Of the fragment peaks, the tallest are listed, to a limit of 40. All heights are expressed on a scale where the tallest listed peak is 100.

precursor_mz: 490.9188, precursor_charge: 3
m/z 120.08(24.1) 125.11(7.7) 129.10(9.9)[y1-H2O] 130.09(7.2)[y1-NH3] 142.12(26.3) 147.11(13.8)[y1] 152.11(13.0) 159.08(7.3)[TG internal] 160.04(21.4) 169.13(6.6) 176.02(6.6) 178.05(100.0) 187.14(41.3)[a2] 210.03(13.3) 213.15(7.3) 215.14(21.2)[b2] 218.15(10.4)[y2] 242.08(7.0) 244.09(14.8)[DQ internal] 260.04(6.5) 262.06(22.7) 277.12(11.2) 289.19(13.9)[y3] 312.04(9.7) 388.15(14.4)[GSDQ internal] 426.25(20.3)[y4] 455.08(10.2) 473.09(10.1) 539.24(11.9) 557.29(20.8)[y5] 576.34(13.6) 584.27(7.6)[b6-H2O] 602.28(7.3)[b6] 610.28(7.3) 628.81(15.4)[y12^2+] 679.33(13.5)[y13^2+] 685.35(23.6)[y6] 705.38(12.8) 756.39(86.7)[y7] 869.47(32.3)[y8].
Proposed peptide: LTGSDQIAQMHAAK (secure)
Mods: none
Monoisotopic mass: 1469.7297 Da
Matched intensity: 52%
Backbone bonds with an ion: 10 of 13
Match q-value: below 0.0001
Source protein: Proline iminopeptidase (PA5080, Q9HUA3)
Organism: Pseudomonas aeruginosa
Residues whose order the peaks leave open: G3-Q6

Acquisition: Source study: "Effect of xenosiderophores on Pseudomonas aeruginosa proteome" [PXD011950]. Species of origin: Pseudomonas aeruginosa PAO1. Conditions of this sample: strain: PAO1; material: cell lysate; medium: iron-starvation medium. The proteins had been digested by trypsin. Run on Q Exactive.